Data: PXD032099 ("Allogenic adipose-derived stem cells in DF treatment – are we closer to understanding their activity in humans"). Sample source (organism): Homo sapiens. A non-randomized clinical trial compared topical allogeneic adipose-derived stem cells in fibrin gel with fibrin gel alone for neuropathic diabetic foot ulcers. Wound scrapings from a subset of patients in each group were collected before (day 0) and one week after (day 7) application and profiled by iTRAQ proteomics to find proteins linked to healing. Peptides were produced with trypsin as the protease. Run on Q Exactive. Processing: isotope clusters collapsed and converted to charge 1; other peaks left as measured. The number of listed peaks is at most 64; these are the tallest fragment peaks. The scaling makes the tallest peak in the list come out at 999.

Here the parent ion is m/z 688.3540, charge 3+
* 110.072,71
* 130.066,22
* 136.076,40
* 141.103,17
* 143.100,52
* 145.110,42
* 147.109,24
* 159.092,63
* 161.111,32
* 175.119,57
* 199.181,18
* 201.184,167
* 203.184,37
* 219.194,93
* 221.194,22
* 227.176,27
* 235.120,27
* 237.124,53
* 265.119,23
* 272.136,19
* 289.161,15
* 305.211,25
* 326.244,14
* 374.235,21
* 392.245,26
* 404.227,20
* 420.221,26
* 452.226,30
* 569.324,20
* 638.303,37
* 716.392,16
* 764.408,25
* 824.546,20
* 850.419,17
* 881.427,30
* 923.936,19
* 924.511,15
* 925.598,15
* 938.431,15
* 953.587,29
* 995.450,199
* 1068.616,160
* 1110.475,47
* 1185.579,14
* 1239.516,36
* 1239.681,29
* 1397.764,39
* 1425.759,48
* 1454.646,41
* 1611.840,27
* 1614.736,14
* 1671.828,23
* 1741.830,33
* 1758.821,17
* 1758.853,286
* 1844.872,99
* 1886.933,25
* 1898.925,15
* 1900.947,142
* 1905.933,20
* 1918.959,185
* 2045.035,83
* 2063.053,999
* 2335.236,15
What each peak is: {"175.119": "y1", "289.161": "y2", "452.226": "y3", "638.303": "y4", "938.431": "y7", "995.450": "y8", "1110.475": "y9", "1239.516": "y10", "1671.828": "y11", "392.245": "b1", "824.546": "b2", "953.587": "b3", "1068.616": "b4", "1239.681": "b7", "1425.759": "b8", "1611.840": "b9", "272.136": "y2-NH3", "925.598": "a3", "1397.764": "a8", "2063.053": "p", "136.076": "immonium Y", "159.092": "immonium W", "305.211": "intact tag"}
Rank 1: (+304.21)-SK(+304.21)EDGGGWWYNR
Estimated confidence: confident
Alternative assignments: nothing close
PTMs: an iTRAQ 8-plex tag on the N-terminus and an iTRAQ 8-plex tag on K2 | Explained intensity: 51% | Bond coverage: 10 of 11 | Protein: Fibrinogen beta chain (FGB, P02675) | Position in protein: 425-436 | Measured neutral mass: 2062.040 Da | Order not shown by the fragments: none